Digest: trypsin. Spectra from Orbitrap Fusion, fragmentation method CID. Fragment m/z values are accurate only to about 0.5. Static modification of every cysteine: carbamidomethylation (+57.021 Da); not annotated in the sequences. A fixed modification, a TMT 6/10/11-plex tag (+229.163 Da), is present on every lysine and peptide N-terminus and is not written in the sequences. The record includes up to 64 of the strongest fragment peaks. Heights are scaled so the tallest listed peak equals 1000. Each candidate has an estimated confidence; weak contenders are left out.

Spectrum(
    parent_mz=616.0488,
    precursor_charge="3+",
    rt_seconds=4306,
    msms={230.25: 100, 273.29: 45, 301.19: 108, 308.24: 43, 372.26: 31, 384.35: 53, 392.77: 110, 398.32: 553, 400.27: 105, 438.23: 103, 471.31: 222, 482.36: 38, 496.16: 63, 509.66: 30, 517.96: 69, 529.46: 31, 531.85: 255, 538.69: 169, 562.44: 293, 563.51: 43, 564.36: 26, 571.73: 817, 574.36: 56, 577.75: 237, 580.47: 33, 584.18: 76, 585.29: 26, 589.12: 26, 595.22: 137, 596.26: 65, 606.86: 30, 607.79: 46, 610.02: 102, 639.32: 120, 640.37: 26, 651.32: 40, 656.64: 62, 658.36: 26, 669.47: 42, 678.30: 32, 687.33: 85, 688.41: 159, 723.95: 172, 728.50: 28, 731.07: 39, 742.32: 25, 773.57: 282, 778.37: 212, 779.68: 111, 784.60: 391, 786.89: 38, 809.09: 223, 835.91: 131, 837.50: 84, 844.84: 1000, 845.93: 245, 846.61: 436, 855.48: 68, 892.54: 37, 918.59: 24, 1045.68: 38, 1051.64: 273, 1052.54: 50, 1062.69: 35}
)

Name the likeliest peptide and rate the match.
AVAPARPVAPPKVD
Probability: 0.99

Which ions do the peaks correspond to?
273.29,a1
301.19,b1
372.26,a2
392.77,y5²⁺
398.32,b6²⁺
400.27,b2
438.23,b7-NH3²⁺ or b7-H2O²⁺
471.31,b3
531.85,b9²⁺
538.69,b12³⁺
580.47,b10²⁺
610.02,precursor-H2O³⁺
639.32,b5
640.37,b5 iso1
669.47,y4-H2O
687.33,y4
688.41,y11²⁺
723.95,y12²⁺
773.57,y13²⁺
784.60,y5
837.50,y6-H2O
855.48,y6
892.54,b7
1045.68,b9-NH3
1051.64,y8
1052.54,y8 iso1
1062.69,b9